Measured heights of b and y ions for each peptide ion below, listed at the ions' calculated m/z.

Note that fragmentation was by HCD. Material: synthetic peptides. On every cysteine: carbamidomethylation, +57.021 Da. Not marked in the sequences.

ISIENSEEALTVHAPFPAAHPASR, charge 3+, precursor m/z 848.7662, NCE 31
[
175.12,7 (y1)
201.12,52 (b2)
262.15,4 (y2)
284.15,3 (y5^2)
314.21,5 (b3)
333.19,2 (y3)
403.72,16 (y8^2)
430.24,32 (y4)
443.25,9 (b4)
477.25,4 (y9^2)
525.78,7 (y10^2)
557.29,2 (b5)
561.30,7 (y11^2)
567.30,12 (y5)
629.83,15 (y12^2)
638.34,5 (y6)
679.36,5 (y13^2)
709.37,2 (y7)
712.36,4 (b13^2)
729.88,12 (y14^2)
747.88,2 (b14^2)
786.43,10 (y15^2)
806.43,34 (y8)
821.94,19 (y16^2)
886.47,15 (y17^2)
950.99,15 (y18^2)
953.50,6 (y9)
973.45,3 (b9)
994.50,28 (y19^2)
1050.55,100 (y10)
1051.52,77 (y20^2)
1116.05,36 (y21^2)
1121.59,33 (y11)
1172.59,15 (y22^2)
1216.10,18 (y23^2)
1258.64,29 (y12)
1357.71,7 (y13)
1458.76,7 (y14)
]

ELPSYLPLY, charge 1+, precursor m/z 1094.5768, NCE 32
[
182.08,3 (y1)
243.13,20 (b2)
295.17,27 (y2)
340.19,10 (b3)
392.22,100 (y3)
427.22,7 (b4)
505.30,21 (y4)
590.28,66 (b5)
703.37,17 (b6)
800.42,2 (b7)
852.45,4 (y7)
]

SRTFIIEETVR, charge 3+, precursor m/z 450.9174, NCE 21
[
175.12,7 (y1)
188.12,1 (y3^2)
244.14,1 (b2)
246.63,1 (b4^2)
252.64,1 (y4^2)
274.19,4 (y2)
303.17,4 (b5^2)
317.16,3 (y5^2)
345.19,1 (b3)
359.72,5 (b6^2)
373.71,13 (y6^2)
375.24,15 (y3)
424.24,3 (b7^2)
430.25,1 (y7^2)
488.76,1 (b8^2)
492.26,25 (b4)
504.28,41 (y4)
539.28,1 (b9^2)
605.34,100 (b5)
633.32,82 (y5)
718.42,24 (b6)
746.40,18 (y6)
847.47,5 (b7)
976.51,1 (b8)
]

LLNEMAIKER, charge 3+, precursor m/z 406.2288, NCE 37
[
175.12,100 (y1)
227.18,5 (b2)
304.16,24 (y2)
308.69,5 (y5^2)
432.26,31 (y3)
438.73,5 (y7^2)
545.34,37 (y4)
616.38,64 (y5)
747.42,47 (y6)
876.46,21 (y7)
990.50,7 (y8)
]

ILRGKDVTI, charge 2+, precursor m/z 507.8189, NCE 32
[
132.10,17 (y1)
227.18,4 (b2)
233.15,73 (y2)
284.70,1 (b5^2)
332.22,1 (y3)
342.21,15 (b6^2)
383.28,5 (b3)
391.75,31 (b7^2)
440.30,1 (b4)
442.27,45 (b8^2)
451.28,42 (y8^2)
568.39,15 (b5)
632.36,1 (y6)
683.42,100 (b6)
782.49,51 (b7)
788.46,5 (y7)
883.54,13 (b8)
901.55,14 (y8)
]

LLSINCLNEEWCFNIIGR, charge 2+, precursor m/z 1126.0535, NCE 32
[
175.12,14 (y1)
227.18,44 (b2)
232.14,75 (y2)
314.21,47 (b3)
345.22,62 (y3)
458.31,26 (y4)
541.33,10 (b5)
572.35,33 (y5)
701.37,7 (b6)
719.42,35 (y6)
879.45,73 (y7)
1065.53,85 (y8)
1194.57,68 (y9)
1323.61,62 (y10)
1437.66,100 (y11)
1550.74,46 (y12)
1710.77,31 (y13)
1824.82,44 (y14)
]

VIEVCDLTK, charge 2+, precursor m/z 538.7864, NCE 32
[
147.11,3 (y1)
213.16,33 (b2)
248.16,6 (y2)
318.65,2 (y5^2)
342.20,8 (b3)
361.24,8 (y3)
368.19,1 (y6^2)
441.27,1 (b4)
476.27,7 (y4)
489.25,2 (y8^2)
636.30,22 (y5)
735.37,30 (y6)
864.41,100 (y7)
977.50,12 (y8)
]

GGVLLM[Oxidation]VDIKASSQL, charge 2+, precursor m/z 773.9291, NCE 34
[
132.10,17 (y1)
214.12,100 (b3)
260.16,12 (y2)
327.20,65 (b4)
440.29,14 (b5)
505.26,6 (y5)
587.32,7 (b6)
633.36,39 (y6)
686.39,4 (b7)
746.44,26 (y7)
861.47,20 (y8)
914.50,5 (b9)
960.54,25 (y9)
1107.57,18 (y10)
1220.66,13 (y11)
]

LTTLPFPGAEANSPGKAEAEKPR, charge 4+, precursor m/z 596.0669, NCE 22
[
215.14,16 (b2)
316.19,5 (b3)
429.27,7 (b4)
452.24,1 (y13^3)
495.25,1 (y14^3)
518.93,1 (y15^3)
537.94,3 (y16^3)
541.80,2 (y10^2)
570.29,23 (y17^3)
585.32,1 (y11^2)
619.31,3 (y18^3)
642.34,3 (y12^2)
651.67,100 (y19^3)
673.39,1 (b6)
677.86,2 (y13^2)
689.36,9 (y20^3)
723.04,9 (y21^3)
742.38,1 (y14^2)
756.73,3 (y22^3)
806.41,3 (y16^2)
854.93,15 (y17^2)
976.99,6 (y19^2)
]

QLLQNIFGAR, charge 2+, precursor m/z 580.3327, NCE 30
[
175.12,12 (y1)
242.15,41 (b2)
246.16,3 (y2)
303.18,27 (y3)
355.23,20 (b3)
403.22,5 (y7^2)
450.25,61 (y4)
459.76,5 (y8^2)
563.33,32 (y5)
677.37,74 (y6)
805.43,76 (y7)
857.49,2 (b7)
918.52,100 (y8)
1031.60,8 (y9)
]

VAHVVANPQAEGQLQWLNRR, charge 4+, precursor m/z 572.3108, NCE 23
[
171.11,1 (b2)
175.12,1 (y1)
308.17,2 (b3)
346.20,2 (b7^2)
372.72,1 (y5^2)
394.72,5 (b8^2)
407.24,4 (b4)
436.75,1 (y6^2)
445.26,1 (y3)
457.58,1 (y11^3)
458.75,8 (b9^2)
493.29,1 (y7^2)
494.27,5 (b10^2)
506.31,4 (b5)
532.62,100 (y13^3)
557.32,2 (y8^2)
558.79,1 (b11^2)
570.63,1 (y14^3)
577.35,8 (b6)
585.83,10 (y9^2)
650.35,19 (y10^2)
685.87,60 (y11^2)
691.39,31 (b7)
749.90,6 (y12^2)
788.44,1 (b8)
798.42,7 (y13^2)
916.50,1 (b9)
]

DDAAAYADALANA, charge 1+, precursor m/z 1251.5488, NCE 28
[
204.10,4 (y2)
275.14,5 (y3)
302.10,15 (b3)
373.14,33 (b4)
388.22,4 (y4)
444.17,75 (b5)
459.26,3 (y5)
574.28,3 (y6)
607.24,58 (b6)
645.32,4 (y7)
678.27,42 (b7)
793.30,52 (b8)
808.38,4 (y8)
864.34,100 (b9)
977.42,38 (b10)
1048.46,18 (b11)
]

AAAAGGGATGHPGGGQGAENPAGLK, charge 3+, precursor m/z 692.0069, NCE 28
[
143.08,33 (b2)
147.11,1 (y1)
214.12,53 (b3)
260.20,1 (y2)
285.16,16 (b4)
317.22,3 (y3)
342.18,6 (b5)
388.26,1 (y4)
399.20,3 (b6)
428.73,1 (y9^2)
456.22,2 (b7)
485.31,5 (y5)
527.26,1 (b8)
578.29,1 (y13^2)
599.35,3 (y6)
626.82,10 (y14^2)
628.30,1 (b9)
673.81,1 (b18^2)
695.35,3 (y15^2)
723.86,7 (y16^2)
728.39,2 (y7)
774.38,14 (y17^2)
799.43,1 (y8)
809.90,7 (y18^2)
822.39,2 (b11)
838.41,17 (y19^2)
856.45,4 (y9)
866.92,33 (y20^2)
879.40,1 (b22^2)
895.43,100 (y21^2)
930.95,37 (y22^2)
966.47,14 (y23^2)
984.51,1 (y10)
1001.99,1 (y24^2)
1098.55,1 (y12)
1155.58,1 (y13)
1252.63,10 (y14)
1446.71,1 (y16)
]

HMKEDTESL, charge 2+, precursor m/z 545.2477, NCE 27
[
110.07,27 (immonium H)
132.10,14 (y1)
219.13,95 (y2)
269.11,22 (b2)
321.14,4 (b5^2)
348.18,4 (y3)
371.66,6 (b6^2)
436.18,59 (b7^2)
479.70,100 (b8^2)
526.24,4 (b4)
641.27,22 (b5)
742.32,18 (b6)
821.39,23 (y7)
871.36,79 (b7)
952.43,34 (y8)
958.39,18 (b8)
]